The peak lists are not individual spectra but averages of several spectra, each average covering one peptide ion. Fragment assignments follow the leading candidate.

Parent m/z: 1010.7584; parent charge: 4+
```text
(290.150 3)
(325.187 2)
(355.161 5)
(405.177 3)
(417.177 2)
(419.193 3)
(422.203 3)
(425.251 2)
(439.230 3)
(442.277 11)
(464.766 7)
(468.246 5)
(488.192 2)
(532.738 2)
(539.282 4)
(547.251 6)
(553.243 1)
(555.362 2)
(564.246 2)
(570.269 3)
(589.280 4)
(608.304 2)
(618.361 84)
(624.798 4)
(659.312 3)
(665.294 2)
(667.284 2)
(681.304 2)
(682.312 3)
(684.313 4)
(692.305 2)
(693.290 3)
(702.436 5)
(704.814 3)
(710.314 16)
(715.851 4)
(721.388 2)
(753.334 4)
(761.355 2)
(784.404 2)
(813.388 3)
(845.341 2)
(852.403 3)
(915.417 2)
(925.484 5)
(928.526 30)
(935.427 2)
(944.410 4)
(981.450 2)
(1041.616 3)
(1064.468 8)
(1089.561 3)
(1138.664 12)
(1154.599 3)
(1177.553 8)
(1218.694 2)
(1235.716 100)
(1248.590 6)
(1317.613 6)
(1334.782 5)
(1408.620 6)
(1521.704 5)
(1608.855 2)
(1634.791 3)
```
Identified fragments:
| m/z | ion |
|---|---|
| 442.277 | y_4 |
| 555.362 | y_5 |
| 702.436 | y_6 |
| 928.526 | y_8 |
| 464.766 | y_8++ |
| 1041.616 | y_9 |
| 1138.664 | y_10 |
| 1235.716 | y_11 |
| 618.361 | y_11++ |
| 1334.782 | y_12 |
| 1608.855 | y_14 |
| 1089.561 | y_20++ |
| 290.150 | b_3 |
| 419.193 | b_4 |
| 547.251 | b_5 |
| 710.314 | b_6 |
| 935.427 | b_8 |
| 1064.468 | b_9 |
| 1177.553 | b_10 |
| 1248.590 | b_11 |
| 1408.620 | b_12 |
| 1521.704 | b_13 |
| 1634.791 | b_14 |
| 425.251 | y_4-NH3 |
| 1218.694 | y_11-NH3 |
| 692.305 | b_6-H2O |
| 693.290 | b_6-NH3 |
| 682.312 | a_6 |
| 325.187 | int. PVAG |
| 355.161 | int. PQE |
| 405.177 | int. FEQ |
| 439.230 | int. PVAGN |
| 468.246 | int. PQEI |
| 539.282 | int. PQEIA |
| 570.269 | int. PVAGNM |
Top hit: AAFEQYPQEIAC[Carbamidomethyl]IIVEPVAGNMNC[Carbamidomethyl]VPPLPEFLPGLR (secure)
PTMs: carbamidomethylation on C12 and carbamidomethylation on C24
Elemental formula: C183H283N45O52S3
Intensity explained: 82%
Protein match: Glutamate-1-semialdehyde 2,1-aminomutase (hemL, P23893)
Residues: 189-224
Species: Escherichia coli
Residues the ladder does not order: A1-F3, P7-Q8, V15-E16, P17-M22, N23-C24, P29-E30, P33-R36

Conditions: The sample was prepared from Escherichia coli. Fragmented by HCD.